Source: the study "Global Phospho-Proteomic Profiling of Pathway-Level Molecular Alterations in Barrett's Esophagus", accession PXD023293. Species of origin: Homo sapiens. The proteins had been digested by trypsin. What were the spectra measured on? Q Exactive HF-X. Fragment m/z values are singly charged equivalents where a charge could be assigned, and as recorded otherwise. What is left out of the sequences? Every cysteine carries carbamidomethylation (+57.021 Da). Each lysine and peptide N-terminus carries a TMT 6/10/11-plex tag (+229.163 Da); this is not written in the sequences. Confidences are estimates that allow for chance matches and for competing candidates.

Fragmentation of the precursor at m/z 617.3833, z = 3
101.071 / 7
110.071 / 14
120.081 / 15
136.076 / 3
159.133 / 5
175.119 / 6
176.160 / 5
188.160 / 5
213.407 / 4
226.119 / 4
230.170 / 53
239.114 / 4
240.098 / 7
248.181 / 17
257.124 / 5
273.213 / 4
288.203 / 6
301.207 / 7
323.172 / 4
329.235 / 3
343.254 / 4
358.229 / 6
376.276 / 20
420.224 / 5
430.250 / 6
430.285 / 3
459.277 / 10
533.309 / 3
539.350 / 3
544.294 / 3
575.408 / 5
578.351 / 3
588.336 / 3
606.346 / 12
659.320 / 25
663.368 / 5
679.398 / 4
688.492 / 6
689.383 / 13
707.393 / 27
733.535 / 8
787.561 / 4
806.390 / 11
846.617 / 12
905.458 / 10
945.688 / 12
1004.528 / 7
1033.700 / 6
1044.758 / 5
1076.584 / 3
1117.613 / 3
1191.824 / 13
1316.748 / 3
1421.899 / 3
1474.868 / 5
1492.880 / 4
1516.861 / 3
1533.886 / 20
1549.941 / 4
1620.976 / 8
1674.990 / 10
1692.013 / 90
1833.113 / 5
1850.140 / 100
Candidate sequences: {"AENDFVVLKK": "99%"}
PTMs: only the fixed ones | Calculated mass: 1849.1282 Da | Precursor error: -0.1 ppm | Matched intensity: 47% | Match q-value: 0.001 | Protein match: Keratin, type II cytoskeletal 4 (KRT4, P19013) | Position in protein: 237-246 | Precursor neutral mass: 1849.128 Da | Specificity: one end was not made by the enzyme | Residues the ladder does not order: none
Annotated peaks:
1850.140 → parent
230.170 → cleaved tag
659.320 → b(4)
376.276 → y(1)
120.081 → imm F
1191.824 → y(6)
945.688 → y(4)
846.617 → y(3)
806.390 → b(5)
905.458 → b(6)
733.535 → y(2)
1004.528 → b(7)
301.207 → b(1)
430.250 → b(2)
1474.868 → b(9)
1044.758 → y(5)
1549.941 → y(9)
273.213 → a(1)
544.294 → b(3)
1117.613 → b(8)